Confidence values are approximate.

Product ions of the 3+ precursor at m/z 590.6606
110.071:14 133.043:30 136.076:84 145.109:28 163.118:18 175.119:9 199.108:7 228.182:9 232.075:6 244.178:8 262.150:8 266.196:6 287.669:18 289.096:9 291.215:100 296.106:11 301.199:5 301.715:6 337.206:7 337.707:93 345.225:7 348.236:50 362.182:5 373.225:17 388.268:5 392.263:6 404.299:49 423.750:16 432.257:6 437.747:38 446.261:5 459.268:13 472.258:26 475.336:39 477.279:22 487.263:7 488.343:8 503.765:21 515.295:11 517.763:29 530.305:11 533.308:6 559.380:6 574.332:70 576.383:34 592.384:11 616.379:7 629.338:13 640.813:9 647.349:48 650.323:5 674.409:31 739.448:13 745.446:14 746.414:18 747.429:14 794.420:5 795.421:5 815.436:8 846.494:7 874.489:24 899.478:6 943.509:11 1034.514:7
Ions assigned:
291.22,y(1)
337.71,b(4)^2+
136.08,imm(Y)
437.75,b(6)^2+
674.41,b(4)
145.11,tag ion
874.49,b(6)
373.23,b(5)^2+
110.07,imm(H)
745.45,b(5)
459.27,internal K[+144.1021]AD
530.31,internal K[+144.1021]ADA
488.34,b(2)
846.49,a(6)
559.38,b(3)
Interpretation: [+144.1021]-AK[+144.1021]ADAEYYAAHK[+144.1021] (0.90)
Mods: an iTRAQ 4-plex tag on the N-terminus, an iTRAQ 4-plex tag on K2 and an iTRAQ 4-plex tag on K12; Theoretical neutral mass: 1768.9474 Da; Intensity explained: 39%; Bond coverage: 6 of 11; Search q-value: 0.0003; Source protein: Erlin-1 (Erlin1, Q91X78); Residues: 258-269; Taxon: Mus musculus; Order taken from the database: A1-K2, Y7-H11

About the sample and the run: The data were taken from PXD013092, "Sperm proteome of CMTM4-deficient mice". Sample species: Mus musculus. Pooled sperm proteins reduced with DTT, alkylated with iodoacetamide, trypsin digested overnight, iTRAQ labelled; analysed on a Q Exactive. Experimental condition: material: sperm; itraq mix: Cmtm4 knockout and wild type. Digestion protease: trypsin. MS/MS acquired on Q Exactive.